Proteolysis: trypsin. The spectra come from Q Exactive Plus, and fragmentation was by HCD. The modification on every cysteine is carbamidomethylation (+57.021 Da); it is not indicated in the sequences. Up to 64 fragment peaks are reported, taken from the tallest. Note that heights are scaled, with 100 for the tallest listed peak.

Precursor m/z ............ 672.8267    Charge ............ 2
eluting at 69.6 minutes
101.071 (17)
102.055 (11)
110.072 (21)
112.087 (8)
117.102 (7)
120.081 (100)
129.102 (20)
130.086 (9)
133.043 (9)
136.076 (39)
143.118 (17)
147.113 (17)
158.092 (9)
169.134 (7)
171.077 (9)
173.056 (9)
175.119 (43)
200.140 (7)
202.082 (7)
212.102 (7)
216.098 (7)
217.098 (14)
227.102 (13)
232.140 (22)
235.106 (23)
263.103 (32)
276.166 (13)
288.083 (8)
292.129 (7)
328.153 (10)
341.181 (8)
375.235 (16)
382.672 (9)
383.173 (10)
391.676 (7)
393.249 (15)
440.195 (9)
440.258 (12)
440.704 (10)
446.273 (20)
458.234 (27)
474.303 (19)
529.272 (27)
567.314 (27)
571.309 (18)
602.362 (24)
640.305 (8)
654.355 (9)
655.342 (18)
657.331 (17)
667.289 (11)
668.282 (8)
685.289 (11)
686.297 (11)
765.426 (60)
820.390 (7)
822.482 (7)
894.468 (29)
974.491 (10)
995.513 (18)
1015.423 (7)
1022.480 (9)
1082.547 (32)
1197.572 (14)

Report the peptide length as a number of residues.
The peptide has 11 residues.

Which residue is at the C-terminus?
R, that is, arginine.

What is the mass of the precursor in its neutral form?
1343.639 Da, obtained as 2 × (m/z − 1.00728).

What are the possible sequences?
FN(deam)STEYQVVTR [99%]

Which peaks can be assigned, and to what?
175.119 y1, 276.166 y2, 375.235 y3, 474.303 y4, 602.362 y5, 765.426 y6, 894.468 y7, 995.513 y8, 1082.547 y9, 1197.572 y10, 263.103 b2, 158.092 y1-NH3, 235.106 a2, 292.129 int. YQ, 101.071 Imm-Q, 102.055 Imm-E, 112.087 Imm-R-NH3, 120.081 Imm-F, 136.076 Imm-Y